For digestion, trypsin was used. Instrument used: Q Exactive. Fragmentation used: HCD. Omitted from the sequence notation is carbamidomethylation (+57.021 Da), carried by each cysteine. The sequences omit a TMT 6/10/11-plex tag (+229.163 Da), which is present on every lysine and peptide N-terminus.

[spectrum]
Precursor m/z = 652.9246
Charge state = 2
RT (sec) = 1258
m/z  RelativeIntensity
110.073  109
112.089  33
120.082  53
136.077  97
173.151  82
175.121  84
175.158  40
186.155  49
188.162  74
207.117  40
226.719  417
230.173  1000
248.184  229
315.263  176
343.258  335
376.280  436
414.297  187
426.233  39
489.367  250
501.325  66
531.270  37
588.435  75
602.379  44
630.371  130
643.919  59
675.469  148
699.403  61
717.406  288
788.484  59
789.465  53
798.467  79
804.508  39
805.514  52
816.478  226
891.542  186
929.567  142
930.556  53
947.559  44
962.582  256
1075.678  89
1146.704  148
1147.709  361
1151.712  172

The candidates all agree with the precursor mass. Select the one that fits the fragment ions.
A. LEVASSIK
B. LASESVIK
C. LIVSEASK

(B)
A count of matched b and y ions gives 6 for A, 14 for B and 4 for C.

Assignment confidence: confident, 99%
Fragment ions:
- 230.173: cleaved tag
- 315.263: a1
- 343.258: b1
- 376.280: y1
- 414.297: b2
- 489.367: y2
- 501.325: b3
- 588.435: y3
- 602.379: a4
- 630.371: b4
- 643.919: precursor-H2O^2
- 675.469: y4
- 699.403: b5-H2O
- 717.406: b5
- 788.484: a6
- 798.467: b6-H2O
- 804.508: y5
- 816.478: b6
- 891.542: y6
- 929.567: b7
- 930.556: b7 13C
- 962.582: y7